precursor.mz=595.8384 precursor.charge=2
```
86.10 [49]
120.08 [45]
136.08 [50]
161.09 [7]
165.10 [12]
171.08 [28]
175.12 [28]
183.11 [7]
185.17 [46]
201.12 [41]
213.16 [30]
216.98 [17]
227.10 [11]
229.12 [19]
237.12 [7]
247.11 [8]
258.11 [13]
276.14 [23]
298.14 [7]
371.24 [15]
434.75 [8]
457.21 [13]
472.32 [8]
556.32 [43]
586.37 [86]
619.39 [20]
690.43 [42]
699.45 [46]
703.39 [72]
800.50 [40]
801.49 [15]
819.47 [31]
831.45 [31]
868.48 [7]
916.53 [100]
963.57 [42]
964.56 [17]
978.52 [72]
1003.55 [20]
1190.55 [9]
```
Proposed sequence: LVFQFGQPVR
How sure: 99%
Lower-ranked matches: nothing close
Monoisotopic mass: 1189.6608 Da
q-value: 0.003
Source protein: Trafficking kinesin-binding protein 1 (TRAK1, Q9UPV9)
Protein positions: 3-12
Measured neutral mass: 1189.662 Da
Stretches of unproven order: L1-V2, G6-Q7, P8-V9
Peak identities:
175.12,y1 +R
371.24,y3 +PV
556.32,y5 +GQ
703.39,y6 +F
831.45,y7 +Q
978.52,y8 +F
213.16,b2 +LV
185.17,a2
86.10,imm L/I
120.08,imm F
Probable second peptide in the scan: STSPEAFLALR (2+, m/z 596.32): y4 472.32, y5 619.39, y6 690.43, y7 819.47, y8 916.53

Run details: The sample analysed here came from Homo sapiens. The sample: extract: MHC class I immunoprecipitated peptides. The samples were not digested with a protease. Spectra from orbitrap.